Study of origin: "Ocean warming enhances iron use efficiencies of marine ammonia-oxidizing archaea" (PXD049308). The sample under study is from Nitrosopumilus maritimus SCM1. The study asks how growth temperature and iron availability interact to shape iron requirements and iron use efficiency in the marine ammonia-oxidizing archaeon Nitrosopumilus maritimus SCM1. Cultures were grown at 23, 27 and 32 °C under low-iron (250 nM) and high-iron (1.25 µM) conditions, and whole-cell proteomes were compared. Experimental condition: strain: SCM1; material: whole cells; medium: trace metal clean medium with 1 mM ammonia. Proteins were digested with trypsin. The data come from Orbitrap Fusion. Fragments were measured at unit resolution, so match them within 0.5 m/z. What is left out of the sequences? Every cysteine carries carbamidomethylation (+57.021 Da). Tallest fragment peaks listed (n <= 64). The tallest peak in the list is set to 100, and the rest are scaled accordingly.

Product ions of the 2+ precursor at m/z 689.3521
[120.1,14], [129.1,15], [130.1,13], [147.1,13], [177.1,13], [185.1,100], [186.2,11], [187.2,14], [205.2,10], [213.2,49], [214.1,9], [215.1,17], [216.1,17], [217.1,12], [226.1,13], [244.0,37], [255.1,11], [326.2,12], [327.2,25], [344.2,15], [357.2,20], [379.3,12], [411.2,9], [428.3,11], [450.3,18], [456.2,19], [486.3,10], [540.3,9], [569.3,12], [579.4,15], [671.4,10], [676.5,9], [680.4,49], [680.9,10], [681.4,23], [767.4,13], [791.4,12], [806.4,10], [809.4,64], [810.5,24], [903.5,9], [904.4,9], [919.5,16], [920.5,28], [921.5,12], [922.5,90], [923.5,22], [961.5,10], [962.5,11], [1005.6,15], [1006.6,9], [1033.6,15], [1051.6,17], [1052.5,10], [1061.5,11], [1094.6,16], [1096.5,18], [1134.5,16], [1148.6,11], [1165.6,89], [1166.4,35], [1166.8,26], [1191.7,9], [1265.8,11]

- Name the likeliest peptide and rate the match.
  LVNELETEATMK
Assignment confidence: 99%
Not ruled out: n/a

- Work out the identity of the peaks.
  185.1 = a2 | 922.5 = y8 | 1165.6 = y10 | 809.4 = y7 | 213.2 = b2 | 1166.4 = y10 iso1 | 327.2 = b3 | 810.5 = y7 iso1 | 923.5 = y8 iso1 | 456.2 = b4 | 450.3 = y4 | 1051.6 = y9 | 129.1 = y1-18 | 579.4 = y5 | 147.1 = y1 | 379.3 = y3 | 569.3 = b5 | 791.4 = y7-18 | 1148.6 = y10-17 | 428.3 = a4 | 1052.5 = y9 iso1 | 904.4 = y8-18

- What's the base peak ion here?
  m/z 185.1 is a2: the first 2 residues (LV), charge 1+, minus CO.

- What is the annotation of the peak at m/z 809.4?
  m/z 809.4 is assigned as y7, that is, the last 7 residues (ETEATMK), charge 1+.

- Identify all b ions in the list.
  b2, b3, b4 and b5.

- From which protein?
  Uncharacterized protein (Nmar_1305, A9A2G2), residues 31 to 42.